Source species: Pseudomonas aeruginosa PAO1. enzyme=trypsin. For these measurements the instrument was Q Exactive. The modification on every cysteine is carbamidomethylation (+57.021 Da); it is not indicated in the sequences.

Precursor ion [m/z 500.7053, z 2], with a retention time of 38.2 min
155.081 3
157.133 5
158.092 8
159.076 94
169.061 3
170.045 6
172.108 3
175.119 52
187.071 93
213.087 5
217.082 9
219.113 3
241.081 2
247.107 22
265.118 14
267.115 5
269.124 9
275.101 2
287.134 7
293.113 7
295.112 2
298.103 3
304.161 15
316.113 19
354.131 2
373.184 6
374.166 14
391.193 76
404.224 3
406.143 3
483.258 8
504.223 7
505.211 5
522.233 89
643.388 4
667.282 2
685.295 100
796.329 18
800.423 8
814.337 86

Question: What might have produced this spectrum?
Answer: GEEYMSER
Confidence in the match: high

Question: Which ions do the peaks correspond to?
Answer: y1-NH3 (158.092); a2 (159.076); b2-H2O (169.061); y1 (175.119); b2 (187.071); internal SE (217.082); internal EY-CO (265.118); internal YM-CO (267.115); internal EY-H2O (275.101); y2-NH3 (287.134); internal EY (293.113); internal YM (295.112); b3-H2O (298.103); y2 (304.161); b3 (316.113); y3-H2O (373.184); y3-NH3 (374.166); y3 (391.193); y4-H2O (504.223); y4-NH3 (505.211); y4 (522.233); y5-H2O (667.282); y5 (685.295); y6-H2O (796.329); y6 (814.337)

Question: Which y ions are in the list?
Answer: y1, y2, y3, y4, y5 and y6.

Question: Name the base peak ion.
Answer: The annotation at m/z 685.295 is y5, which stands for the last 5 residues (YMSER), charge 1+.

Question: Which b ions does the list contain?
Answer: b2 and b3.